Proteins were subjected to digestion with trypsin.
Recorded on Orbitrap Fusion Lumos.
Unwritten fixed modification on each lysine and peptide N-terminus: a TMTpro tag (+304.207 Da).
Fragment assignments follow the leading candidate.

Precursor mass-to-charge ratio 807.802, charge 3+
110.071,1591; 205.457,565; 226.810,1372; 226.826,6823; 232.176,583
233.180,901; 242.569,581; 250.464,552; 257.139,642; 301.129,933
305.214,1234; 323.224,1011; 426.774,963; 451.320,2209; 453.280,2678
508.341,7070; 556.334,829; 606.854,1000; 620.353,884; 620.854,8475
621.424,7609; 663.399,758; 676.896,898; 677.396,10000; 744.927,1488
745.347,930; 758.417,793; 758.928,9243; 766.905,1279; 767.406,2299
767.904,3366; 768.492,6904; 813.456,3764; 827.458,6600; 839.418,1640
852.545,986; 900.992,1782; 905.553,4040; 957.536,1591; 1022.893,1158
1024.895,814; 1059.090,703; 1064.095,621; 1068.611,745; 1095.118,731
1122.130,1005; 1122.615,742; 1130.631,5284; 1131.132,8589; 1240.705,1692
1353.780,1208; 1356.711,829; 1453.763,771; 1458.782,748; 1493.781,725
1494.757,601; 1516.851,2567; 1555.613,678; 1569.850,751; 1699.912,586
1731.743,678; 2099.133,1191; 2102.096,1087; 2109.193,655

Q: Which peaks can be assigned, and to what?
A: 110.071 [immonium H] | 301.129 [YH internal] | 305.214 [intact tag] | 426.774 [b2++] | 451.320 [y1] | 453.280 [y5++] | 508.341 [y2] | 556.334 [b5++] | 620.854 [b6++] | 621.424 [y3] | 677.396 [b7++] | 758.928 [b8++] | 768.492 [y4] | 827.458 [b9++] | 852.545 [b2] | 900.992 [b10++] | 905.553 [y5] | 957.536 [b11++] | 1068.611 [y6] | 1240.705 [b6] | 1353.780 [b7] | 1516.851 [b8] | 1569.850 [y11]

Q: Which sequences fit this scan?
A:
#1 KDSTAELYHFIGK - 0.99

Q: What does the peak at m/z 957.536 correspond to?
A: m/z 957.536 represents b11++, namely the first 11 residues (KDSTAELYHFI), charge 2+.